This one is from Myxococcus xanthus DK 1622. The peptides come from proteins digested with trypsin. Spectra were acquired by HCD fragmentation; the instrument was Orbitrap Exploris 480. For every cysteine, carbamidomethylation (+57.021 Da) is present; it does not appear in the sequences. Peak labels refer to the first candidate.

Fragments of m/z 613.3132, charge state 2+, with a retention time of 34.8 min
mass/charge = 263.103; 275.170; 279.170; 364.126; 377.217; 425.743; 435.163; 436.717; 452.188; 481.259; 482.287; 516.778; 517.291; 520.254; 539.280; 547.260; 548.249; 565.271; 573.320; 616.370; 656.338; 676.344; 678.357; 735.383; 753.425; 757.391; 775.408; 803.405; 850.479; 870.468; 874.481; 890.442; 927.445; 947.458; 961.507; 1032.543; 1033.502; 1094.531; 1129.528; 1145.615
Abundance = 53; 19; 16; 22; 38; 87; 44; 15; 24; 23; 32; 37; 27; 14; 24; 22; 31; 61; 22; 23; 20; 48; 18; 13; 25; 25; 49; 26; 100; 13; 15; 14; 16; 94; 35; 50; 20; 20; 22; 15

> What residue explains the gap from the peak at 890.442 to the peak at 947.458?
Taking the difference yields 57.016, in agreement with glycine (G), residue mass 57.021.

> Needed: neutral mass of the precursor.
Computed: 1224.612 Da. Method: (m/z − 1.00728) × 2.

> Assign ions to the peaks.
279.170: y2 +FL, 656.338: b6, 803.405: b7 +F, 890.442: b8 +S, 947.458: b9 +G, 1094.531: b10 +F, 436.717: b8-H2O++, 775.408: a7

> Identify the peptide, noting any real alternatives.
- RLDVDGFSGFL (confidence 99%)

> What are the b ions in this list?
b6, b7, b8, b9 and b10.

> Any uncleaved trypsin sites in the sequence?
The chain stayed uncut after R1, which makes 1.

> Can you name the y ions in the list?
y2.